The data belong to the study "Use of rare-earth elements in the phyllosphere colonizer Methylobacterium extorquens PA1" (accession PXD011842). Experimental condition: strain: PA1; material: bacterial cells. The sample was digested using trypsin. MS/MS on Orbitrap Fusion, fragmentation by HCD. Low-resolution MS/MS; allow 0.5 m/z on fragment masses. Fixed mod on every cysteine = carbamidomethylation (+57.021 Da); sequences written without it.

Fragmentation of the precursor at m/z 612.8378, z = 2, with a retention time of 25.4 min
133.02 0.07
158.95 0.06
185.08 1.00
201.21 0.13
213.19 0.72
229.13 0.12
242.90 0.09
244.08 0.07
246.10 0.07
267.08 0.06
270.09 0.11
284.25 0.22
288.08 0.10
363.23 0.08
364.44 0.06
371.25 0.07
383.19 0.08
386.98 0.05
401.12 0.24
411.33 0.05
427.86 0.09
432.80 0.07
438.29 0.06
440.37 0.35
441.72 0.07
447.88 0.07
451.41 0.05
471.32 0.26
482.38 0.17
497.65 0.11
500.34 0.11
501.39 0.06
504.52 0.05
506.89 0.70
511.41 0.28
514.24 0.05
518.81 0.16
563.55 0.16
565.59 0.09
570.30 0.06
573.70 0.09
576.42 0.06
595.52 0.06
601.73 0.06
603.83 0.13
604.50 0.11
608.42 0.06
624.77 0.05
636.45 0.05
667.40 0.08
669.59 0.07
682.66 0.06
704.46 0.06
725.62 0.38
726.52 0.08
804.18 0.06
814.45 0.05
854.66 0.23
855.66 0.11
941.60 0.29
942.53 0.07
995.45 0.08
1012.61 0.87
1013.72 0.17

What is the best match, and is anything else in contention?
VIASEITAGHAR [firm]

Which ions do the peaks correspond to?
y3 +HAR = 383.19, y4 +G = 440.37, y5 +A = 511.41, y7 +IT = 725.62, y7^2+ = 363.23, y8 +E = 854.66, y8^2+ = 427.86, y9 +S = 941.60, y9^2+ = 471.32, y10 +A = 1012.61, y10^2+ = 506.89, y11^2+ +I = 563.55, b2 +VI = 213.19, b3 +A = 284.25, b4 +S = 371.25, b5 +E = 500.34, b5-18 = 482.38, a2 = 185.08, parent-18^2+ = 603.83, y7 iso1 = 726.52, y8 iso1 = 855.66, y9 iso1 = 942.53, y10 iso1 = 1013.72

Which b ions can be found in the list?
b2, b3, b4 and b5.

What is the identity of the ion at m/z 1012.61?
The signal at m/z 1012.61 corresponds to y10, namely the last 10 residues (ASEITAGHAR), charge 1+.